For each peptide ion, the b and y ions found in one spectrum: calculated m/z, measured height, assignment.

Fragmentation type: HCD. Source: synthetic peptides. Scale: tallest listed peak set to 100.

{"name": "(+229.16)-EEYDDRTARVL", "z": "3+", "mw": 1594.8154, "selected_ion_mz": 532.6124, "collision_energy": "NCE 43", "ions": {"132.102": [16, "y1+"], "231.170": [10, "y2+"], "358.232": [50, "y6++"], "359.213": [100, "b1+"], "387.271": [6, "y3+"], "415.746": [96, "y7++"], "458.309": [21, "y4+"], "488.255": [68, "b2+"], "519.240": [8, "b6++"], "554.791": [7, "y9++"], "559.356": [37, "y5+"], "569.764": [4, "b7++"], "605.283": [6, "b8++"], "619.312": [9, "y10++"], "651.319": [18, "b3+"], "766.346": [69, "b4+"], "881.373": [11, "b5+"]}}

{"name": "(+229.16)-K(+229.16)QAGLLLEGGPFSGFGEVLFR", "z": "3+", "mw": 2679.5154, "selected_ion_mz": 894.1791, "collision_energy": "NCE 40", "ions": {"175.119": [19, "y1+"], "218.139": [2, "y3++"], "294.218": [4, "b1++"], "322.187": [5, "y2+"], "358.247": [7, "b2++"], "393.766": [12, "b3++"], "422.276": [64, "b4++"], "435.271": [6, "y3+"], "478.818": [100, "b5++"], "534.340": [13, "y4+"], "535.360": [80, "b6++"], "587.428": [11, "b1+"], "591.902": [25, "b7++"], "656.424": [16, "b8++"], "663.382": [2, "y5+"], "684.934": [10, "b9++"], "713.445": [14, "b10++"], "715.487": [7, "b2+"], "720.404": [13, "y6+"], "786.524": [5, "b3+"], "835.506": [1, "b12++"], "843.545": [18, "b4+"], "867.472": [7, "y7+"], "924.494": [24, "y8+"], "956.629": [24, "b5+"], "1011.526": [31, "y9+"], "1069.713": [17, "b6+"], "1158.594": [13, "y10+"], "1182.797": [6, "b7+"], "1255.647": [17, "y11+"], "1311.840": [4, "b8+"], "1368.861": [2, "b9+"], "1369.690": [25, "y13+"], "1425.883": [3, "b10+"], "1498.733": [14, "y14+"], "1611.817": [6, "y15+"], "1724.901": [2, "y16+"]}}

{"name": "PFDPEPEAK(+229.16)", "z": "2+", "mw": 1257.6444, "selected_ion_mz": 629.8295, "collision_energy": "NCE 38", "ions": {"245.128": [12, "b2+"], "337.208": [37, "y4++"], "360.155": [54, "b3+"], "376.276": [20, "y1+"], "447.313": [32, "y2+"], "450.255": [3, "y6++"], "457.208": [4, "b4+"], "576.355": [12, "y3+"], "586.251": [4, "b5+"], "673.408": [100, "y4+"], "802.451": [6, "y5+"], "899.504": [33, "y6+"], "1014.531": [4, "y7+"]}}

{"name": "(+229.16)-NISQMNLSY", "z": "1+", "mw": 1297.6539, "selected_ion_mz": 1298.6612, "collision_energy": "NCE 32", "ions": {"344.213": [47, "b1+"], "457.297": [40, "b2+"], "544.329": [41, "b3+"], "672.388": [60, "b4+"], "803.428": [51, "b5+"], "917.471": [100, "b6+"], "1030.555": [45, "b7+"], "1117.587": [23, "b8+"]}}

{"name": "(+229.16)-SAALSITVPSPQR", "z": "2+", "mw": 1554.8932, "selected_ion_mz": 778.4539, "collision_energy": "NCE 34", "ions": {"175.119": [51, "y1+"], "303.178": [3, "y2+"], "317.202": [60, "b1+"], "388.239": [63, "b2+"], "400.230": [25, "y3+"], "459.276": [100, "b3+"], "487.262": [6, "y4+"], "572.361": [76, "b4+"], "584.315": [91, "y5+"], "659.393": [74, "b5+"], "683.383": [26, "y6+"], "772.477": [42, "b6+"], "784.431": [55, "y7+"], "873.524": [72, "b7+"], "897.515": [24, "y8+"], "972.593": [36, "b8+"], "984.547": [66, "y9+"], "1097.631": [38, "y10+"], "1156.677": [9, "b10+"], "1168.668": [32, "y11+"], "1239.706": [26, "y12+"], "1381.789": [6, "b12+"]}}

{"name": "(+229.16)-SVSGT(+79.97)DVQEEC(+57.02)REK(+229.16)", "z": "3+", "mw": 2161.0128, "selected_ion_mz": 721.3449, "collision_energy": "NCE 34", "ions": {"317.202": [21, "b1+"], "331.213": [2, "y3++"], "376.276": [20, "y1+"], "411.229": [36, "y4++"], "416.271": [14, "b2+"], "475.750": [20, "y5++"], "503.303": [10, "b3+"], "505.318": [11, "y2+"], "540.271": [6, "y6++"], "560.324": [4, "b4+"], "604.301": [13, "y7++"], "653.835": [100, "y8++"], "711.348": [30, "y9++"], "821.450": [3, "y4+"], "856.365": [8, "b6+"], "1083.492": [3, "b8+"], "1207.594": [2, "y7+"]}}

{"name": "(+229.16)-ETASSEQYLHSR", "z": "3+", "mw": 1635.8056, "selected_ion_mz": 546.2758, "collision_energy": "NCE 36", "ions": {"175.119": [34, "y1+"], "200.109": [21, "y3++"], "256.651": [6, "y4++"], "262.151": [28, "y2+"], "338.182": [7, "y5++"], "359.213": [18, "b1+"], "399.210": [78, "y3+"], "460.260": [38, "b2+"], "512.294": [79, "y4+"], "531.298": [61, "b3+"], "618.330": [56, "b4+"], "675.357": [100, "y5+"], "705.362": [63, "b5+"], "803.416": [48, "y6+"], "834.404": [67, "b6+"], "932.458": [18, "y7+"], "962.463": [54, "b7+"], "1019.490": [11, "y8+"], "1106.522": [6, "y9+"], "1125.526": [10, "b8+"]}}

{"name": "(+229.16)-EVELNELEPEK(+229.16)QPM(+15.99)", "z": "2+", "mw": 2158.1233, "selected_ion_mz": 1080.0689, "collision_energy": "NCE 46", "ions": {"166.053": [7, "y1+"], "263.106": [7, "y2+"], "359.213": [100, "b1+"], "458.281": [41, "b2+"], "587.324": [72, "b3+"], "700.408": [20, "b4+"], "814.451": [22, "b5+"], "943.493": [24, "b6+"], "1056.578": [7, "b7+"], "1185.620": [5, "b8+"]}}

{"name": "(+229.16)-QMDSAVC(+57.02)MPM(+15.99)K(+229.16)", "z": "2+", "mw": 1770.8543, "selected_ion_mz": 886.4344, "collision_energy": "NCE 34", "ions": {"358.229": [96, "b1+"], "376.276": [89, "y1+"], "489.269": [24, "b2+"], "604.296": [100, "b3+"], "691.328": [25, "b4+"], "751.404": [14, "y4+"], "762.365": [49, "b5+"], "861.434": [57, "b6+"], "911.435": [13, "y5+"], "1010.503": [5, "y6+"], "1021.464": [45, "b7+"], "1152.505": [45, "b8+"], "1168.573": [14, "y8+"], "1414.640": [5, "y10+"]}}